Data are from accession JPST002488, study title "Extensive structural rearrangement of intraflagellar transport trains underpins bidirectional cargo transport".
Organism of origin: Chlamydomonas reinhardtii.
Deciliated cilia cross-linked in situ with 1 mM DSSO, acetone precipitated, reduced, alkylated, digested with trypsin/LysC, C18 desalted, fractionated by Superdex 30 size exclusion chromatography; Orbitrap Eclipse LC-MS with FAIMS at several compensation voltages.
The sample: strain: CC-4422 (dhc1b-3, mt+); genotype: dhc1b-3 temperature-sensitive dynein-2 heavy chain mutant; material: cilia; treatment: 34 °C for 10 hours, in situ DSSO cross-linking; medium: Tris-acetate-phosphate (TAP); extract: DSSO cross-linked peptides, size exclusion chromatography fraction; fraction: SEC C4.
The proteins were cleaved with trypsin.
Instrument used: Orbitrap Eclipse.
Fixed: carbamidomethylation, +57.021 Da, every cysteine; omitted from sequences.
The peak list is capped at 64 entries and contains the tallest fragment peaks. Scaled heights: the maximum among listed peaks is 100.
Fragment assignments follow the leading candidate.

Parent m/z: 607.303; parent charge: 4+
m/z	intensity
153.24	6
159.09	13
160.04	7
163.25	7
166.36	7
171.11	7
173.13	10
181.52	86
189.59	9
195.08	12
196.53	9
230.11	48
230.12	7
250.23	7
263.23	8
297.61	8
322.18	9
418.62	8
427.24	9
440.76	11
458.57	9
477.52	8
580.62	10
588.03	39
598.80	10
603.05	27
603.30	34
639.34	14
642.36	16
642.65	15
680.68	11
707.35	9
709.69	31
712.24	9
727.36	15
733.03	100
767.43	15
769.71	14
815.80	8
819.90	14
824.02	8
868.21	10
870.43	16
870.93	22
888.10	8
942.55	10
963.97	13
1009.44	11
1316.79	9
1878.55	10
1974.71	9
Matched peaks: 733.03 [y18 3+] | 230.11 [b2] | 603.30 [p-NH3 4+ iso1] | 603.05 [p-NH3 4+] | 870.93 [y14 2+ iso1] | 870.43 [y14 2+] | 767.43 [y6] | 642.65 [y15 3+] | 819.90 [y13 2+] | 639.34 [y5] | 159.09 [imm W] | 440.76 [y7 2+] | 580.62 [y14 3+]
Peptide candidates:
1) TQASLWTHFTEDELKEYISK (confidence 90%)
Elemental formula: C110H164N26O36; Intensity explained: 41%; Protein: Central apparatus associated protein C1a-32 (CHLRE_09g389282v5, Q45QX5); Residues: 2-21; Residues whose order the peaks leave open: T1-Q2, A3-L5, H8-E13, E16-K20